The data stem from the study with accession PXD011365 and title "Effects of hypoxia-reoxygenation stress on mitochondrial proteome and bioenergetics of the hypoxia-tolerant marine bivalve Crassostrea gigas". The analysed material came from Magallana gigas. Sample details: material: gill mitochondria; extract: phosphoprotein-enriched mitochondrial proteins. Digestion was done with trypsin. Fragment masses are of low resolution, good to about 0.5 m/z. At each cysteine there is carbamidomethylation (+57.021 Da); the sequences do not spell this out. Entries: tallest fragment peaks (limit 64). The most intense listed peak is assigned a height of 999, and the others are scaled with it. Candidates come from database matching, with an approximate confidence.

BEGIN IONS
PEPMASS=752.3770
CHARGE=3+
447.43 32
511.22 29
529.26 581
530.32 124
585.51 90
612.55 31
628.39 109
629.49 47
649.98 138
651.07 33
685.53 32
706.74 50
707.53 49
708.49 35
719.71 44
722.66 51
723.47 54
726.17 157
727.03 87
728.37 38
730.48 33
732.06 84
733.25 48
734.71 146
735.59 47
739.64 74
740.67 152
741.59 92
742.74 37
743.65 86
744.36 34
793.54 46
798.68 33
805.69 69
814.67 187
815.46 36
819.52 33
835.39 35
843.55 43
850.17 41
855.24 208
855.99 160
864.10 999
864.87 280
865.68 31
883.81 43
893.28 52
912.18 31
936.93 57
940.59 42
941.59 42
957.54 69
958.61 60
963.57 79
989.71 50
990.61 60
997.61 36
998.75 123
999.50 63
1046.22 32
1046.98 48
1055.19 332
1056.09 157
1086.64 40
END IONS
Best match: GHGDPNAMLYLENSQVPTALK
Est. probability: 0.99
Modified residues: none
Mass error: +1.8 ppm
Cleavages seen: 8 of 20
Neutral mass: 2254.109 Da
Order taken from the database: G1-L9, Y10-L11, S14-Q15, P17-A19
Peaks accounted for: {"y(5)": 529.26, "y(6)": 628.39, "y(8)": 843.55, "y(9)": 957.54, "y(10)": 1086.64, "b(9)": 893.28, "b(11)^2": 585.51, "b(12)^2": 649.98, "b(15)^2": 814.67, "b(16)^2": 864.10, "b(19)^2": 998.75, "b(20)^2": 1055.19, "y(5) 13C": 530.32, "y(6) 13C": 629.49}